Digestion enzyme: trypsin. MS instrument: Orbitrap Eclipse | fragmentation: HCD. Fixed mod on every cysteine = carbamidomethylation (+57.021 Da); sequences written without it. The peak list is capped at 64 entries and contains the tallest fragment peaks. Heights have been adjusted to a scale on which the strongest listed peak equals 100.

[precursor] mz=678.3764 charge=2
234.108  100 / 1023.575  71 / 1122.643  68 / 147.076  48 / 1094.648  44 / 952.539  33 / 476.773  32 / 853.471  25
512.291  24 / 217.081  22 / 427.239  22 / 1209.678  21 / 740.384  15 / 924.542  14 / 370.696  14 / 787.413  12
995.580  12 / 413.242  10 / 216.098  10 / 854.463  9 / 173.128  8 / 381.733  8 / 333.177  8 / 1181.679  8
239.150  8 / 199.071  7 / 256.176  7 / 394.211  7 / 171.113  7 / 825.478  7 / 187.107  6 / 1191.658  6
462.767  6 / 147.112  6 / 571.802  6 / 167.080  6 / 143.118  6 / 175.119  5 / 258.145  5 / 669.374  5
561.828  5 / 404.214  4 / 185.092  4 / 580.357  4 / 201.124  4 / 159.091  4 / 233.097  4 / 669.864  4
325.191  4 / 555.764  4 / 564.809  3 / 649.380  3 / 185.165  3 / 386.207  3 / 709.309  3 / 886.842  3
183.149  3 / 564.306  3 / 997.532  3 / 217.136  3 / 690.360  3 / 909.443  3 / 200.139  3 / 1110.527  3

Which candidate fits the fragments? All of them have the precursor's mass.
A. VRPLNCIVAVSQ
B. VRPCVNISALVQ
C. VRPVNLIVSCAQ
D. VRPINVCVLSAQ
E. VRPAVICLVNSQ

A fits best. b and y ion matches: 17 for A, 4 for B, 3 for C, 4 for D and 6 for E.

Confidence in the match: almost certain
Interpreted peaks:
| m/z | ion |
|---|---|
| 143.12 | int VA-CO |
| 147.08 | y1 |
| 171.11 | int VA |
| 187.11 | int VS |
| 216.10 | y2-H2O |
| 217.08 | y2-NH3 |
| 234.11 | y2 |
| 239.15 | b2-NH3 |
| 256.18 | b2 |
| 258.15 | int AVS |
| 333.18 | y3 |
| 370.70 | b6 2+ |
| 386.21 | y4-H2O |
| 404.21 | y4 |
| 427.24 | b7 2+ |
| 476.77 | b8 2+ |
| 512.29 | b9 2+ |
| 561.83 | b10 2+ |
| 580.36 | b5 |
| 669.37 | p-H2O 2+ |
| 669.86 | p-NH3 2+ |
| 740.38 | b6 |
| 825.48 | a7 |
| 853.47 | b7 |
| 924.54 | a8 |
| 952.54 | b8 |
| 995.58 | a9 |
| 1023.58 | b9 |
| 1094.65 | a10 |
| 1122.64 | b10 |
| 1181.68 | a11 |
| 1191.66 | b11-H2O |
| 1209.68 | b11 |